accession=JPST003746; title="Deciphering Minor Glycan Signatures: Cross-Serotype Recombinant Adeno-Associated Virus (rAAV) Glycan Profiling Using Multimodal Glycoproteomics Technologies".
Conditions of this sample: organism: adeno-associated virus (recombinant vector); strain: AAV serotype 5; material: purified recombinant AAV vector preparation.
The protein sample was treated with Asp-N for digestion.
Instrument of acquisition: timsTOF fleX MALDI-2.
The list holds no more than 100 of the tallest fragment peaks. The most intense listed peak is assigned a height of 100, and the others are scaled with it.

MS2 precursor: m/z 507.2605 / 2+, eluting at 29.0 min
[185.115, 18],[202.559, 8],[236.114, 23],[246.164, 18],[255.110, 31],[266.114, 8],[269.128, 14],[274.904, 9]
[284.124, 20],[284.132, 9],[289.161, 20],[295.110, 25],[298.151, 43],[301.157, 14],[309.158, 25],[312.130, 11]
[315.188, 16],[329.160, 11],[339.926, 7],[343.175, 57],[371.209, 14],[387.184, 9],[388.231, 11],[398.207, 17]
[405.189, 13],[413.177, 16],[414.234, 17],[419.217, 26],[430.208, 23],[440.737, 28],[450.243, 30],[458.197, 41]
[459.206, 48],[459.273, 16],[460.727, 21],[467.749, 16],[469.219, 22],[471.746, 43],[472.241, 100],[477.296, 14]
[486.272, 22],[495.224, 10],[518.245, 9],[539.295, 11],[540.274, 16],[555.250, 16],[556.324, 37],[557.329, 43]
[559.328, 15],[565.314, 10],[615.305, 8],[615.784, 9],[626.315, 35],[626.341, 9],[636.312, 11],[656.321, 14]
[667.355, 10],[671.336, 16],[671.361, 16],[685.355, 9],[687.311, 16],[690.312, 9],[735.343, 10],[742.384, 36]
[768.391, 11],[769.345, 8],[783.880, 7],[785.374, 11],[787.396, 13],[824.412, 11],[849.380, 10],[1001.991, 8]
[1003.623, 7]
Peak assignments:
* 459.273 = y_4
* 556.324 = y_5 +P
* 685.355 = y_6 +E
* 742.384 = y_7 +G
* 329.160 = b_3 +DRG
* 458.197 = b_4 +E
* 555.250 = b_5 +P
* 343.175 = y_3-NH3
* 539.295 = y_5-NH3
* 667.355 = y_6-H2O
* 440.737 = y_8-H2O 2+
* 255.110 = b_2-NH3
* 312.130 = b_3-NH3
* 269.128 = b_5-H2O 2+
* 636.312 = b_6-H2O
* 301.157 = a_3
* 266.114 = GEP-H2O internal
* 284.124 = GEP internal
Shortlist:
1. DRGEPVNRA [very strong, 99%]
Modifications: none
Elemental formula: C40H68N16O15
Theoretical neutral mass: 1012.5050 Da
Precursor error: +1.4 ppm
Intensity explained: 27%
Bond coverage: 4 of 8
Observed mass: 1012.506 Da